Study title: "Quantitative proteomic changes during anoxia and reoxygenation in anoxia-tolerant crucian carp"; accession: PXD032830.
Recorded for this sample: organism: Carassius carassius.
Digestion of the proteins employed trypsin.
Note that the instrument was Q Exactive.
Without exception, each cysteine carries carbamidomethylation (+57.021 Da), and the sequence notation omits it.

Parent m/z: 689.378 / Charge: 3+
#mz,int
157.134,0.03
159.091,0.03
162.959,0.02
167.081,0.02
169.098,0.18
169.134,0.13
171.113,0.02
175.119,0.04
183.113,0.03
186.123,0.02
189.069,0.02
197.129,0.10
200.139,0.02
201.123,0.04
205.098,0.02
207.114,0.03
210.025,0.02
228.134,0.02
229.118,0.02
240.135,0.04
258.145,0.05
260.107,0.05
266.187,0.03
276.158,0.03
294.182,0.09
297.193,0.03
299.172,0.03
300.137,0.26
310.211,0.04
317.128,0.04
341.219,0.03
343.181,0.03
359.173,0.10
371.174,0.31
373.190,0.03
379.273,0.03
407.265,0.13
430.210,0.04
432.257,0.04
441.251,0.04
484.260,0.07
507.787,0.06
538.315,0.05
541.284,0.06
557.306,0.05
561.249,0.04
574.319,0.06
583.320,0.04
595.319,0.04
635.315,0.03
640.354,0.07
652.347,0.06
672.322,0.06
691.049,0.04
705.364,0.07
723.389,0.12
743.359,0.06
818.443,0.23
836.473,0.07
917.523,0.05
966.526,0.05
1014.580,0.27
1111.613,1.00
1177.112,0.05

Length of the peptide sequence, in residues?
20 amino acid residues.

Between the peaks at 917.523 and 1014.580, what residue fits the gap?
Between the peaks lies a gap of 97.057, matching proline (P), for which the residue mass is 97.053.

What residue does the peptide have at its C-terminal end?
Lysine (K).

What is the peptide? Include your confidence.
IGMAVPAMAIPPVIMNALEK 99%

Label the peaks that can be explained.
  171.11 b2
  258.15 y2-H2O
  260.11 GMA internal
  276.16 y2
  294.18 PPV internal
  299.17 NAL internal
  300.14 PAM internal
  310.21 PVI internal
  317.13 MNA internal
  359.17 IMN internal
  371.17 PAMA internal
  373.19 b4
  407.27 IPPV internal
  430.21 IMNA internal
  441.25 PVIM internal
  484.26 PAMAI internal
  507.79 y9²⁺
  574.32 y5
  640.35 b7
  652.35 PPVIMN internal
  705.36 y6
  818.44 y7
  917.52 y8
  1014.58 y9
  1111.61 y10

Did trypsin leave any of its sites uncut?
None present.

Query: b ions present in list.
b2, b4 and b7.